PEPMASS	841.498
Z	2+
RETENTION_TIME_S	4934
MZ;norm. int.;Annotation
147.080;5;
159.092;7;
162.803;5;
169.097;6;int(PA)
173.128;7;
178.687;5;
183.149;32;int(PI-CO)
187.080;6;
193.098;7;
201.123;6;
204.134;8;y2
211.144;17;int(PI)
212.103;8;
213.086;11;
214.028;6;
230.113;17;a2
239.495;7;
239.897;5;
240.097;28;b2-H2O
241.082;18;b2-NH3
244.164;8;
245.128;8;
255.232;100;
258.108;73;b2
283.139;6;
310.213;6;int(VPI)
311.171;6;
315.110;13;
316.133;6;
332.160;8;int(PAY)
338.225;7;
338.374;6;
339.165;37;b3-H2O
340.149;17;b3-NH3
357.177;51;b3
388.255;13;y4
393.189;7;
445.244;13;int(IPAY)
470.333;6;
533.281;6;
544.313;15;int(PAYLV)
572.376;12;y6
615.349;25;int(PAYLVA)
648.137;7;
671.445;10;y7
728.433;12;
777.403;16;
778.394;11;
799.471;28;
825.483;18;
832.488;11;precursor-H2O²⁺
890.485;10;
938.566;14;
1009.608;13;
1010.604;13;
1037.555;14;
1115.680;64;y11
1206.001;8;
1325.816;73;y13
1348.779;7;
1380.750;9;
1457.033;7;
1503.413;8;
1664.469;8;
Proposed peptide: QEVPIPAYLVAIAIGK (90%)
Modified residues: none
Calculated mass: 1680.9814 Da
Precursor neutral mass: 1680.981 Da
Order taken from the database: Q1-E2, P4-I5, P6-L9, A11-I12, A13-I14, G15-K16

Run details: Sample organism: Drosophila melanogaster. The sample: material: ovary; extract: streptavidin-enriched biotinylated peptides. The protease here was trypsin. Tandem mass spectra were obtained on Orbitrap Eclipse by means of HCD fragmentation.